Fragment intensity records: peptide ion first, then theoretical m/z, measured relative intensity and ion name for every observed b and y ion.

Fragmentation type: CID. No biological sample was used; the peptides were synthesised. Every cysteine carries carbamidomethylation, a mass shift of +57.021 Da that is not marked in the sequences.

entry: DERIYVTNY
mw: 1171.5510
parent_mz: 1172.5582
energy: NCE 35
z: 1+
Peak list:
1057.531 [100.0] = y8, 928.489 [18.0] = y7, 991.484 [6.0] = b8, 877.441 [5.0] = b7, 401.178 [2.0] = b3, 677.325 [1.0] = b5, 776.394 [1.0] = b6

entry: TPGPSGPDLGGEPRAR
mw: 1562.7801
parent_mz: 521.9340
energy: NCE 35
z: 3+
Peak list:
683.347 [100.0] = y14++, 428.243 [60.0] = y8++, 654.836 [43.0] = y13++, 606.310 [41.0] = y12++, 562.794 [29.0] = y11++, 709.315 [20.0] = b8, 534.283 [19.0] = y10++, 250.159 [17.0] = y4++
499.310 [10.0] = y4, 485.757 [7.0] = y9++, 199.108 [6.0] = b2, 371.701 [5.0] = y7++, 855.480 [5.0] = y8, 497.235 [4.0] = b6, 659.823 [4.0] = b14++, 256.129 [3.0] = b3
628.353 [3.0] = y5, 695.341 [3.0] = b15++, 731.873 [3.0] = y15++, 175.119 [2.0] = y1, 343.191 [2.0] = y6++, 440.214 [2.0] = b5, 685.374 [2.0] = y6, 1065.485 [2.0] = b12
246.156 [1.0] = y2, 402.257 [1.0] = y3, 594.288 [1.0] = b7

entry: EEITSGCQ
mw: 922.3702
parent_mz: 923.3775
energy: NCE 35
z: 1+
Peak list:
552.208 [100.0] = y5, 777.308 [56.0] = b7, 665.292 [44.0] = y6, 451.161 [43.0] = y4, 307.107 [16.0] = y2, 364.129 [15.0] = y3, 560.256 [10.0] = b5, 617.278 [7.0] = b6
473.224 [4.0] = b4, 372.177 [2.0] = b3, 794.335 [2.0] = y7

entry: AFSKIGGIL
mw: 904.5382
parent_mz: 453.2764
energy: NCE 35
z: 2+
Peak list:
687.440 [100.0] = y7, 219.113 [31.7] = b2, 774.451 [26.8] = b8, 387.729 [9.8] = b8++, 417.758 [4.9] = y8++, 434.240 [4.9] = b4, 472.313 [4.9] = y5, 600.408 [4.9] = y6
132.102 [2.4] = y1, 306.145 [2.4] = b3, 359.229 [2.4] = y4, 547.324 [2.4] = b5, 604.345 [2.4] = b6

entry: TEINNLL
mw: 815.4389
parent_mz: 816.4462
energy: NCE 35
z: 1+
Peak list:
685.352 [100.0] = b6, 572.267 [16.0] = b5, 586.356 [13.0] = y5, 473.272 [6.0] = y4, 458.225 [4.0] = b4, 344.182 [1.0] = b3

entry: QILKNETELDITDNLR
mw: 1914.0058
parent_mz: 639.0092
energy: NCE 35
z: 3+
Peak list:
618.321 [100.0] = y5, 592.812 [50.0] = b10++, 517.273 [45.0] = y4, 846.432 [40.0] = y7, 731.405 [35.0] = y6, 699.877 [21.0] = b12++, 837.439 [15.0] = y14++, 535.298 [14.0] = b9++
478.756 [10.0] = b8++, 480.261 [10.0] = y8++, 959.516 [9.0] = y8, 402.246 [8.0] = y3, 870.954 [8.0] = b15++, 757.391 [6.0] = b13++, 956.505 [6.0] = b8, 649.354 [5.0] = b11++
827.462 [5.0] = b7, 366.206 [4.0] = y6++, 595.307 [4.0] = y10++, 814.412 [4.0] = b14++, 288.203 [3.0] = y2, 780.897 [3.0] = y13++, 1184.616 [3.0] = b10, 242.150 [2.0] = b2
355.234 [2.0] = b3, 414.235 [2.0] = b7++, 423.719 [2.0] = y7++, 544.783 [2.0] = y9++, 659.828 [2.0] = y11++, 716.849 [2.0] = y12++, 201.627 [1.0] = y3++, 1069.589 [1.0] = b9
1088.558 [1.0] = y9

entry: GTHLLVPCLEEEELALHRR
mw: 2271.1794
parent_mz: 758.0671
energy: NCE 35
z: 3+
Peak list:
826.415 [100.0] = y13++, 932.491 [97.0] = y15++, 875.949 [73.0] = y14++, 989.033 [45.0] = y16++, 621.372 [20.0] = b6, 522.303 [15.0] = b5, 409.219 [8.0] = b4, 718.425 [8.0] = b7
697.873 [7.0] = y11++, 894.527 [7.0] = y7, 296.135 [6.0] = b3, 1049.541 [6.0] = b18++, 625.316 [5.0] = b11++, 652.400 [5.0] = y5, 777.888 [5.0] = y12++, 878.455 [5.0] = b8
641.331 [4.0] = y10++, 902.961 [4.0] = b16++, 991.539 [4.0] = b9, 1023.569 [4.0] = y8, 383.246 [3.0] = y6++, 439.731 [3.0] = b8++, 576.810 [3.0] = y9++, 689.837 [3.0] = b12++
234.643 [2.0] = y3++, 447.767 [2.0] = y7++, 512.288 [2.0] = y8++, 581.363 [2.0] = y4, 765.484 [2.0] = y6, 846.419 [2.0] = b15++, 971.491 [2.0] = b17++, 1057.562 [2.0] = y17++
1108.086 [2.0] = y18++, 1120.582 [2.0] = b10, 326.704 [1.0] = y5++, 359.716 [1.0] = b7++, 496.273 [1.0] = b9++, 560.795 [1.0] = b10++, 1152.612 [1.0] = y9

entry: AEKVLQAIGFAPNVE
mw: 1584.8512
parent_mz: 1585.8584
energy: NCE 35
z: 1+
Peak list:
1128.641 [100.0] = b11, 1057.604 [46.0] = b10, 853.514 [35.0] = b8, 1438.805 [17.0] = b14, 910.536 [16.0] = b9, 740.430 [15.0] = b7, 541.334 [7.0] = b5, 917.473 [7.0] = y9
669.393 [6.0] = b6, 846.436 [6.0] = y8, 1339.737 [5.0] = b13, 1514.821 [4.0] = y14, 1045.531 [3.0] = y10, 458.225 [2.0] = y4, 529.262 [2.0] = y5, 733.352 [2.0] = y7
1225.694 [2.0] = b12, 1158.615 [1.0] = y11

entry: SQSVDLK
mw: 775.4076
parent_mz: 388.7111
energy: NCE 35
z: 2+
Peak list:
561.324 [100.0] = y5, 260.197 [44.0] = y2, 216.098 [41.0] = b2, 517.225 [29.0] = b5, 474.292 [7.0] = y4, 147.113 [4.0] = y1, 303.130 [4.0] = b3, 375.224 [4.0] = y3
345.195 [3.0] = y6++, 630.309 [2.0] = b6, 402.198 [1.0] = b4

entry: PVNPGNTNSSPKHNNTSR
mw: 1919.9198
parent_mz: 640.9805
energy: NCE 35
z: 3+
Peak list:
862.907 [100.0] = y16++, 805.885 [96.0] = y15++, 311.171 [12.0] = b3, 912.441 [9.0] = y17++, 757.359 [7.0] = y14++, 728.343 [5.0] = y6, 197.128 [4.0] = b2, 564.281 [3.0] = y10++
364.675 [2.0] = y6++, 671.827 [2.0] = y12++, 477.242 [1.0] = y4, 591.284 [1.0] = y5, 621.303 [1.0] = y11++, 953.491 [1.0] = y8

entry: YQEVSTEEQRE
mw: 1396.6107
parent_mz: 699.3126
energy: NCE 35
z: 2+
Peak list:
878.385 [100.0] = y7, 1106.496 [84.0] = y9, 977.453 [47.0] = y8, 292.129 [41.0] = b2, 625.786 [35.0] = b10++, 421.172 [33.0] = b3, 520.240 [32.0] = b4, 690.305 [24.0] = y5
791.353 [24.0] = y6, 561.263 [22.0] = y4, 432.220 [12.0] = y3, 607.272 [12.0] = b5, 617.781 [11.0] = y10++, 304.162 [10.0] = y2, 966.405 [8.0] = b8, 1094.464 [6.0] = b9
553.752 [5.0] = y9++, 837.362 [5.0] = b7, 396.180 [1.0] = y6++

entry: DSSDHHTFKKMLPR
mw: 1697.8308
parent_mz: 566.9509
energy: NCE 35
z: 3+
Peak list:
528.231 [100.0] = b9++, 592.278 [50.6] = b10++, 647.864 [37.1] = y10++, 516.296 [27.0] = y4, 510.805 [25.9] = y8++, 644.391 [15.7] = y5, 657.798 [15.7] = b11++, 542.184 [11.2] = b5
748.893 [11.2] = y12++, 705.377 [7.9] = y11++, 322.699 [6.7] = y5++, 385.256 [6.7] = y3, 175.119 [5.6] = y1, 272.172 [5.6] = y2, 679.243 [5.6] = b6, 762.867 [5.6] = b13++
386.747 [4.5] = y6++, 460.281 [4.5] = y7++, 579.334 [4.5] = y9++, 390.649 [3.4] = b7++, 405.125 [3.4] = b4, 714.340 [3.4] = b12++, 772.486 [3.4] = y6, 780.291 [3.4] = b7
258.652 [2.2] = y4++, 340.125 [2.2] = b6++, 792.409 [2.2] = y13++, 927.359 [2.2] = b8, 203.066 [1.1] = b2, 1020.602 [1.1] = y8, 1055.454 [1.1] = b9

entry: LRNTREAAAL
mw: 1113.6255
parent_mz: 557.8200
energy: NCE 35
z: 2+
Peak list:
501.278 [100.0] = y9++, 492.273 [18.0] = b9++, 845.448 [14.0] = y8, 385.717 [12.0] = b6++, 456.754 [7.0] = b8++, 321.196 [4.0] = b5++, 421.236 [4.0] = b7++, 731.405 [4.0] = y7
270.192 [3.0] = b2, 203.139 [2.0] = y2, 384.235 [2.0] = b3, 474.256 [2.0] = y5, 630.357 [2.0] = y6, 485.283 [1.0] = b4, 641.384 [1.0] = b5